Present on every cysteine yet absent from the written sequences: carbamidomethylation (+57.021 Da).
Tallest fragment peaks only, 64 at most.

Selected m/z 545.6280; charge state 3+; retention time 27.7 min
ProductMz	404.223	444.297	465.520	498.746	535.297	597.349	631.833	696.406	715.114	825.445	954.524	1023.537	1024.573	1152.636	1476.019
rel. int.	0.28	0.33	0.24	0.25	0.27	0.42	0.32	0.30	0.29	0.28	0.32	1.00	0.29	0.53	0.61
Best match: VASPQQAQEVH[Oxidation]VAVR, 0.40
Neutral mass: 1633.862 Da
Fragment matches: 444.297 y4, 597.349 y5, 696.406 y6, 825.445 y7, 1024.573 y9, 404.223 y7-H2O++, 631.833 y11-H2O++

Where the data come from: Taxonomy: Arabidopsis thaliana. The sample: strain: Col-0; time: 2.5 weeks growth; medium: soil, 16 hour photoperiod. Digestion enzyme: trypsin. Tandem mass spectra were obtained on Q Exactive.